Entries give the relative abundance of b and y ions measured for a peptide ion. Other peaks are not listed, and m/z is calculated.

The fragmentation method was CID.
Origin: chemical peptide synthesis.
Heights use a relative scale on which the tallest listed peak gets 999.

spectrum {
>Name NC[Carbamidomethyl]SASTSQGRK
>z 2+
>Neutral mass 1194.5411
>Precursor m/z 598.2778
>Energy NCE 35
No.|Peak m/z|Abundance|label
1|275.081|408|b2
2|288.167|54|y5²⁺
3|303.214|23|y2
4|360.235|118|y3
5|362.113|97|b3
6|382.206|51|y7²⁺
7|433.150|105|b4
8|461.241|242|y9²⁺
9|488.294|207|y4
10|520.182|196|b5
11|525.225|122|b10²⁺
12|541.256|845|y10²⁺
13|575.326|695|y5
14|621.230|47|b6
15|676.374|298|y6
16|708.262|185|b7
17|763.406|687|y7
18|834.443|505|y8
19|836.320|35|b8
20|893.342|27|b9
21|921.475|999|y9
22|1049.443|133|b10
23|1081.505|28|y10
}

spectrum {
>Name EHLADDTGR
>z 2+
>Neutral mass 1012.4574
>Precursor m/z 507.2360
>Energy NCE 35
No.|Peak m/z|Abundance|label
1|175.119|411|y1
2|224.611|24|y4²⁺
3|226.119|123|b4²⁺
4|232.140|46|y2
5|267.109|375|b2
6|282.125|13|y5²⁺
7|333.188|412|y3
8|374.185|39|y7²⁺
9|380.193|417|b3
10|420.180|132|b8²⁺
11|442.715|511|y8²⁺
12|448.215|378|y4
13|451.230|226|b4
14|563.242|347|y5
15|566.257|198|b5
16|634.279|909|y6
17|681.284|225|b6
18|747.363|999|y7
19|782.332|24|b7
20|839.353|243|b8
21|884.422|34|y8
}

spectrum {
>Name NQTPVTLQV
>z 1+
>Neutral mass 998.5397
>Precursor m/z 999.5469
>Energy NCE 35
No.|Peak m/z|Abundance|label
1|344.156|46|b3
2|359.229|7|y3
3|441.209|5|b4
4|460.277|36|y4
5|540.278|178|b5
6|559.345|4|y5
7|641.325|74|b6
8|656.398|999|y6
9|754.409|554|b7
10|757.445|287|y7
11|882.468|493|b8
12|885.504|33|y8
}

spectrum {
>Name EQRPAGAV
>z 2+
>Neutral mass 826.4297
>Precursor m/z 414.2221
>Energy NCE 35
No.|Peak m/z|Abundance|label
1|118.086|321|y1
2|189.123|505|y2
3|246.145|500|y3
4|258.108|129|b2
5|317.182|171|y4
6|320.164|24|b6²⁺
7|355.683|999|b7²⁺
8|414.210|61|b3
9|414.235|61|y5
10|511.262|20|b4
11|570.336|577|y6
12|582.299|82|b5
13|639.321|48|b6
14|698.394|19|y7
15|710.358|311|b7
}

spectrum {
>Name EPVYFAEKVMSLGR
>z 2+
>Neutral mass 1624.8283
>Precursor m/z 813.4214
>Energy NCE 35
No.|Peak m/z|Abundance|label
1|232.140|16|y2
2|326.171|17|b3
3|345.224|54|y3
4|432.257|254|y4
5|460.255|9|y8²⁺
6|482.742|9|b8²⁺
7|489.234|43|b4
8|495.774|23|y9²⁺
9|532.277|8|b9²⁺
10|563.297|557|y5
11|569.308|170|y10²⁺
12|636.303|70|b5
13|641.313|27|b11²⁺
14|650.840|511|y11²⁺
15|662.365|605|y6
16|697.855|7|b12²⁺
17|700.374|201|y12²⁺
18|707.340|100|b6
19|726.366|22|b13²⁺
20|748.900|999|y13²⁺
21|790.460|695|y7
22|836.383|136|b7
23|919.503|463|y8
24|964.477|80|b8
25|990.540|793|y9
26|1063.546|120|b9
27|1137.609|591|y10
28|1194.586|86|b10
29|1281.618|19|b11
30|1300.672|292|y11
31|1394.702|30|b12
32|1399.740|50|y12
33|1451.724|34|b13
34|1496.793|2|y13
}

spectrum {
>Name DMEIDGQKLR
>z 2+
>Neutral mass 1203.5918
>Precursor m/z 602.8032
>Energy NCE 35
No.|Peak m/z|Abundance|label
1|175.119|59|y1
2|247.075|93|b2
3|288.203|69|y2
4|301.193|39|y5²⁺
5|376.117|214|b3
6|415.248|173|y7²⁺
7|416.298|75|y3
8|459.205|36|b8²⁺
9|479.769|214|y8²⁺
10|489.201|75|b4
11|515.747|48|b9²⁺
12|545.290|999|y9²⁺
13|661.250|20|b6
14|716.405|388|y6
15|789.308|43|b7
16|829.489|243|y7
17|917.403|25|b8
18|958.532|105|y8
19|1030.487|93|b9
20|1089.572|3|y9
}